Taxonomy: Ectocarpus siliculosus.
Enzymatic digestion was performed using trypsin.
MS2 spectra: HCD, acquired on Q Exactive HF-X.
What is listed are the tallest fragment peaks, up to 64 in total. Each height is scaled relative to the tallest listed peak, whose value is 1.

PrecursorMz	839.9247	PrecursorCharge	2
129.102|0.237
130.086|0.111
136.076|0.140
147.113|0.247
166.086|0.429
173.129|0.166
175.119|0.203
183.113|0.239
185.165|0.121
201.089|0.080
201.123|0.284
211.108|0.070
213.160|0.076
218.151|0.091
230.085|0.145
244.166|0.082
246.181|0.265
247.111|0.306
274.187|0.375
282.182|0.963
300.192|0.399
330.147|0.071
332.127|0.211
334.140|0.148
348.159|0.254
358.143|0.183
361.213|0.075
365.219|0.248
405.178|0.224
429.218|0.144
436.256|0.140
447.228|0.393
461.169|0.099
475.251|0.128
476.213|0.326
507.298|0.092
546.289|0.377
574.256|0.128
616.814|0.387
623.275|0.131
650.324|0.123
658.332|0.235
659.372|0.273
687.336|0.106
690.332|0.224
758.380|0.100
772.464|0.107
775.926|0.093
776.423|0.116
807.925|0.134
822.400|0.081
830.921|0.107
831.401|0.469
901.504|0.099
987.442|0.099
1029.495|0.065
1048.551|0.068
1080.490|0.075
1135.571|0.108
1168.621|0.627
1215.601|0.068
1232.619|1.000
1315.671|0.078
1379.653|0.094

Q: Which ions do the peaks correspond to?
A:
ion	m/z
y1 +K	147.11
y2 +V	246.18
y3 +D	361.21
y4 +N	475.25
y5 +A	546.29
y6 +I	659.37
y7 +I	772.46
y8 +E	901.50
y10 +SM[Oxidation]	1135.57
y11 +P	1232.62
y11++	616.81
y12 +M[Oxidation]	1379.65
y12++	690.33
b2 +VT	201.12
b3 +V	300.19
b4 +M[Oxidation]	447.23
y1-H2O	129.10
y1-NH3	130.09
y11-CH4SO	1168.62
y11-NH3	1215.60
y12-CH4SO++	658.33
b2-H2O	183.11
b3-H2O	282.18
b4-H2O	429.22
a2	173.13
parent-CH4SO++	807.93
parent-H2O++	830.92
internal VM[Oxidation]	247.11
internal TVM[Oxidation]-H2O	330.15
internal M[Oxidation]PS	332.13
internal TVM[Oxidation]	348.16
internal PSM[Oxidation]E	461.17
internal PSM[Oxidation]EI	574.26
internal PSM[Oxidation]EII	687.34

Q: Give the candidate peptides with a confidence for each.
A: VTVM[Oxidation]PSM[Oxidation]EIIANDVK
Confidence: 0.99

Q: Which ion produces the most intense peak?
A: mz=1232.619; ion=y11; description=the last 11 residues (PSMEIIANDVK), charge 1+